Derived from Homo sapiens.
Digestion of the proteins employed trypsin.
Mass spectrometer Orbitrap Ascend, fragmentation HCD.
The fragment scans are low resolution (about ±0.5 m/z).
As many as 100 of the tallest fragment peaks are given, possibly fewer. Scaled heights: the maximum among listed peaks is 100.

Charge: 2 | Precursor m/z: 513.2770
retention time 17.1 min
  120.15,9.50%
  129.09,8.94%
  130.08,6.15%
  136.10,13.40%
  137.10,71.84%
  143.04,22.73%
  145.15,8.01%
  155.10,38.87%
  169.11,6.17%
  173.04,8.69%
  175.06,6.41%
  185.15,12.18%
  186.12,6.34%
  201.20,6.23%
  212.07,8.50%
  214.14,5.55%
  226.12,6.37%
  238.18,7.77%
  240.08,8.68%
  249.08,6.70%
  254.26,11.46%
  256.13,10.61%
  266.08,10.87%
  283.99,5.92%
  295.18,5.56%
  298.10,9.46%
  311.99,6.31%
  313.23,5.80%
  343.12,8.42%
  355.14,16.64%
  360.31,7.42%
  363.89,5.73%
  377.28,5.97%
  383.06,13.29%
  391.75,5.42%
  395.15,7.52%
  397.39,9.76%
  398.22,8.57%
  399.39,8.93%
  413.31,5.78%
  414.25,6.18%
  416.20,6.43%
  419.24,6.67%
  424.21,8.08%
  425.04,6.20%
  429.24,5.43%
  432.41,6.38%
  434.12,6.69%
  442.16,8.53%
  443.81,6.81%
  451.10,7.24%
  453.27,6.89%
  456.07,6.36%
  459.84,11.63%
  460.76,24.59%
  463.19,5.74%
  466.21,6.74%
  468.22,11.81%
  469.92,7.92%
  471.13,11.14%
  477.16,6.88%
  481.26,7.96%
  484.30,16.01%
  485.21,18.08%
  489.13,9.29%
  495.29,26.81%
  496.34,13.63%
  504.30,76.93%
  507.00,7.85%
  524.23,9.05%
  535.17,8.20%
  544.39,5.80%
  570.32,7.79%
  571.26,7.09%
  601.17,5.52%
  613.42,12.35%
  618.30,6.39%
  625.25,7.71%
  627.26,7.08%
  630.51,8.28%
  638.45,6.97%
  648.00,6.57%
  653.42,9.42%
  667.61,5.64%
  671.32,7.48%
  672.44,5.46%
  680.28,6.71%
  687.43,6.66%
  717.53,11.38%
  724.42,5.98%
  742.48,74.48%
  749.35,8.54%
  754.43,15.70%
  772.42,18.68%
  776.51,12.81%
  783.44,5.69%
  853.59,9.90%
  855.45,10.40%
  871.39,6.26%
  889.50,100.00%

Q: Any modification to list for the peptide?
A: Yes. To report: a heavy SILAC label on K1 and a heavy SILAC label on K8.

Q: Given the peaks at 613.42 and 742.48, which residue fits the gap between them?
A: With a residue mass of 129.04, glutamate (E) matches the gap of 129.06.

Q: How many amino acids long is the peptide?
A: Number of residues: 8.

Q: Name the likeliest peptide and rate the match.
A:
1. K[+8.0142]FEEETVK[+8.0142] | 99%

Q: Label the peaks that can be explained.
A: 120.15 -> imm. F | 137.10 -> y1-H2O | 155.10 -> y1 | 254.26 -> y2 | 413.31 -> b3 | 484.30 -> y4 | 504.30 -> precursor-H2O 2+ | 524.23 -> b4-H2O | 613.42 -> y5 | 653.42 -> b5-H2O | 671.32 -> b5 | 724.42 -> y6-H2O | 742.48 -> y6 | 754.43 -> b6-H2O | 772.42 -> b6 | 889.50 -> y7

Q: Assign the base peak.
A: For m/z 889.50, the assignment is y7: the last 7 residues (FEEETVK), charge 1+.

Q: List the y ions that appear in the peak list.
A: y1, y2, y4, y5, y6 and y7.

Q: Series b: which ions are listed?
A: b3, b5 and b6.